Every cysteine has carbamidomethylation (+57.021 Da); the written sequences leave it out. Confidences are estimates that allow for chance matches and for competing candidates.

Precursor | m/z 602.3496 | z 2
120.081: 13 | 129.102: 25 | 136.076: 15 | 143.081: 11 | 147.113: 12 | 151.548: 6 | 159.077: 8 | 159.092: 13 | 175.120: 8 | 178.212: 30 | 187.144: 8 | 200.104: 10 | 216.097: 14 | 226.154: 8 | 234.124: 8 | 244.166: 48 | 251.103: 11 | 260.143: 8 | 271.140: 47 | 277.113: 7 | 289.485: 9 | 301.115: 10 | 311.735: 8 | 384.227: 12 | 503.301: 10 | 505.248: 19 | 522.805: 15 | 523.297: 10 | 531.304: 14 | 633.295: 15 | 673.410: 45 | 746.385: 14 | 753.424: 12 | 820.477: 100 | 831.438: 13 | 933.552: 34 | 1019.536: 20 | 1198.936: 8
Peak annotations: imm. F (120.081); y1-H2O (129.102); b2 (143.081); y1 (147.113); internal-AQ (200.104); y2-H2O (226.154); y2 (244.166); internal-MK (260.143); b3 (271.140); b4 (384.227); y4 (503.301); y9-NH3(2+) (522.805); y9(2+) (531.304); y6 (673.410); y7 (820.477); y8 (933.552)
Candidate: AAQLFAVMKPK, confident, 99%
Precursor error: +0.1 ppm
Share of listed intensity explained: 61%
Bonds covered: 7 of 10
Precursor neutral mass: 1202.685 Da
Order not fixed by the main ion series: A6-V7, M8-K9

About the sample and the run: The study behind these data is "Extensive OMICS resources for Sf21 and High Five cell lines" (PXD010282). Species in the dataset: Spodoptera frugiperda and Trichoplusia ni. Experimental condition: strain: High Five; material: cells; extract: tryptic peptides, high pH reversed-phase prefractionated; method: MaxQuant Andromeda peak list, HCD FTMS. Cleavage enzyme: trypsin. Processing: isotope clusters collapsed and converted to charge 1; other peaks left as measured.